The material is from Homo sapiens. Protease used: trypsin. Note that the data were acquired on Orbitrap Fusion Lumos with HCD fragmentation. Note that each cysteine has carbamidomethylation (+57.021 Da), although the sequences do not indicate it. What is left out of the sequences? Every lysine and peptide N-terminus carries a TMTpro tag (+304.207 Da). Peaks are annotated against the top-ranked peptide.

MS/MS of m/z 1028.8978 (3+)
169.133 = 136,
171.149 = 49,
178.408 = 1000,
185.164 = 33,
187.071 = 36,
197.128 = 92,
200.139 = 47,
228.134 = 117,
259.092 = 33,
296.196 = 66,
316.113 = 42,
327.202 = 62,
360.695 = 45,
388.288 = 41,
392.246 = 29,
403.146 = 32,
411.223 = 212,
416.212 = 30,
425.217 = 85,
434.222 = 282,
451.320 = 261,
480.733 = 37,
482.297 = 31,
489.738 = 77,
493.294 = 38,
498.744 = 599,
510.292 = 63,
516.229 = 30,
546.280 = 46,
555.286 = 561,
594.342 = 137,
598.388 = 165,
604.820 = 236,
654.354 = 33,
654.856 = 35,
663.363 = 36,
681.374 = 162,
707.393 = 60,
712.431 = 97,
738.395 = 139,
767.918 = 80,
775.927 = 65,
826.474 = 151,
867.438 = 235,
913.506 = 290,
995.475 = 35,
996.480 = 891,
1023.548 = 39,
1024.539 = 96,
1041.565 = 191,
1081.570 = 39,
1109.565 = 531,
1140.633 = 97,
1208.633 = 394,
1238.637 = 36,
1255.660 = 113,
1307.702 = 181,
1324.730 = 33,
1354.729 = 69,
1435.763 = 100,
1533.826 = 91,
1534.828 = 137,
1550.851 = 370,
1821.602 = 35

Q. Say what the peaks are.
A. 451.320 = y1 +K, 598.388 = y2 +F, 712.431 = y3 +N, 826.474 = y4 +N, 913.506 = y5 +S, 1041.565 = y6 +Q, 1140.633 = y7 +V, 1255.660 = y8 +D, 1354.729 = y9 +V, 1550.851 = y11 +PV, 775.927 = y11^2+, 392.246 = b1 +S, 493.294 = b2 +T, 594.342 = b3 +T, 681.374 = b4 +S, 738.395 = b5 +G, 867.438 = b6 +E, 996.480 = b7 +E, 1109.565 = b8 +L, 1208.633 = b9 +V, 1307.702 = b10 +V, 1435.763 = b11 +Q, 1534.828 = b12 +V, 1023.548 = y6-H2O, 1024.539 = y6-NH3, 1238.637 = y8-NH3, 1533.826 = y11-NH3, 663.363 = b4-H2O, 1081.570 = a8, 169.133 = int VP-CO, 187.071 = int GE, 197.128 = int VP, 200.139 = int VQ-CO, 228.134 = int VQ, 259.092 = int EE, 296.196 = int VPV, 316.113 = int GEE, 327.202 = int VVQ, 403.146 = int SGEE, 411.223 = int PVVD, 510.292 = int PVVDV

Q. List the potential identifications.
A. STTSGEELVVQVPVVDVQSNNFK, probability 0.99

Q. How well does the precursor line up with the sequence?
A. The calculated m/z equals 1028.8951; accordingly, the error equals +2.6 ppm.

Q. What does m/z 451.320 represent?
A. mz=451.320; ion=y1; description=the last residue (K), charge 1+